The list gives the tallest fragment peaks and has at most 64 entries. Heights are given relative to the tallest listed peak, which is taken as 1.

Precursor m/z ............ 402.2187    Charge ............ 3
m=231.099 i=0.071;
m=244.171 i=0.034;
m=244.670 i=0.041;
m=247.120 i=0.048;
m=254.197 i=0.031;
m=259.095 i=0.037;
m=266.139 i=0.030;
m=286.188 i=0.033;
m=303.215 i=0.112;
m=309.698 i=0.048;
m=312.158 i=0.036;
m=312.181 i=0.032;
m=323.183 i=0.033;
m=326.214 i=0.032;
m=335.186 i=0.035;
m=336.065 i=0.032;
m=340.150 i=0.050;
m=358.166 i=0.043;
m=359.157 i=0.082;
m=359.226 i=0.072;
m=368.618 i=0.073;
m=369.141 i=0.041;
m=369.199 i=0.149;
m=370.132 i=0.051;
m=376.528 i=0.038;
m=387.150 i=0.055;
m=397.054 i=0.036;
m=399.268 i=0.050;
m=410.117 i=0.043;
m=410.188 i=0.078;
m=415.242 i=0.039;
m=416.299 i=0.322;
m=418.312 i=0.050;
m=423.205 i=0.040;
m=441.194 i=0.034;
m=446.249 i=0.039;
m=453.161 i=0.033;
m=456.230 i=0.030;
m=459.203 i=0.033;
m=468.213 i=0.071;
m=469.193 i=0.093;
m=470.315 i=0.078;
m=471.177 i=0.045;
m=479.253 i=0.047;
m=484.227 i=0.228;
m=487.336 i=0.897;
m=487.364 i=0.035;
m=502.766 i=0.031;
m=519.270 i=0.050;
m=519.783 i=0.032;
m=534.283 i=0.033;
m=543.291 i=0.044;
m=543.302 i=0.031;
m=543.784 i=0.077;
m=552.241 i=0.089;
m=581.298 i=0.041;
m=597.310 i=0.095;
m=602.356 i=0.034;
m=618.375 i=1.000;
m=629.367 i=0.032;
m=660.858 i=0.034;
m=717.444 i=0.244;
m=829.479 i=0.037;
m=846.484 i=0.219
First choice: TQEEVMALKR 0.98
Calculated monoisotopic mass: 1203.6282 Da | Mass error: +5.1 ppm | Share of listed intensity explained: 61% | Bond coverage: 6 of 9 | Source protein: ERC protein 2 (ERC2, O15083) | Residues: 883-892 | Residues the ladder does not order: T1-E3, K9-R10
What each peak is:
m=231.099 i=0.071 [internal-EE-CO];
m=244.171 i=0.034 [y4^2];
m=244.670 i=0.041 [n/a];
m=247.120 i=0.048 [n/a];
m=254.197 i=0.031 [n/a];
m=259.095 i=0.037 [internal-EE];
m=266.139 i=0.030 [n/a];
m=286.188 i=0.033 [y2-NH3];
m=303.215 i=0.112 [y2];
m=309.698 i=0.048 [n/a];
m=312.158 i=0.036 [n/a];
m=312.181 i=0.032 [n/a];
m=323.183 i=0.033 [n/a];
m=326.214 i=0.032 [n/a];
m=335.186 i=0.035 [n/a];
m=336.065 i=0.032 [n/a];
m=340.150 i=0.050 [n/a];
m=358.166 i=0.043 [n/a];
m=359.157 i=0.082 [b3];
m=359.226 i=0.072 [y6^2];
m=368.618 i=0.073 [n/a];
m=369.141 i=0.041 [internal-QEE-H2O];
m=369.199 i=0.149 [n/a];
m=370.132 i=0.051 [n/a];
m=376.528 i=0.038 [n/a];
m=387.150 i=0.055 [internal-QEE];
m=397.054 i=0.036 [n/a];
m=399.268 i=0.050 [y3-NH3];
m=410.117 i=0.043 [n/a];
m=410.188 i=0.078 [n/a];
m=415.242 i=0.039 [n/a];
m=416.299 i=0.322 [y3];
m=418.312 i=0.050 [n/a];
m=423.205 i=0.040 [n/a];
m=441.194 i=0.034 [n/a];
m=446.249 i=0.039 [n/a];
m=453.161 i=0.033 [n/a];
m=456.230 i=0.030 [n/a];
m=459.203 i=0.033 [n/a];
m=468.213 i=0.071 [n/a];
m=469.193 i=0.093 [n/a];
m=470.315 i=0.078 [y4-NH3];
m=471.177 i=0.045 [b4-NH3];
m=479.253 i=0.047 [n/a];
m=484.227 i=0.228 [n/a];
m=487.336 i=0.897 [y4];
m=487.364 i=0.035 [n/a];
m=502.766 i=0.031 [n/a];
m=519.270 i=0.050 [n/a];
m=519.783 i=0.032 [n/a];
m=534.283 i=0.033 [n/a];
m=543.291 i=0.044 [y9-H2O^2];
m=543.302 i=0.031 [n/a];
m=543.784 i=0.077 [y9-NH3^2];
m=552.241 i=0.089 [n/a];
m=581.298 i=0.041 [n/a];
m=597.310 i=0.095 [n/a];
m=602.356 i=0.034 [n/a];
m=618.375 i=1.000 [y5];
m=629.367 i=0.032 [n/a];
m=660.858 i=0.034 [n/a];
m=717.444 i=0.244 [y6];
m=829.479 i=0.037 [n/a];
m=846.484 i=0.219 [y7]

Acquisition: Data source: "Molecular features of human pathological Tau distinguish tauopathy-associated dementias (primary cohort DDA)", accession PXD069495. Species: Homo sapiens. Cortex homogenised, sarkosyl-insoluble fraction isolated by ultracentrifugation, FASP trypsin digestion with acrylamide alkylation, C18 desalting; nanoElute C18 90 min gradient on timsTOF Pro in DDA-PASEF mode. Conditions of this sample: material: cerebral cortex; clinical group: Alzheimer disease; extract: sarkosyl-insoluble fraction. Proteins were subjected to digestion with trypsin. The instrument used was timsTOF Pro.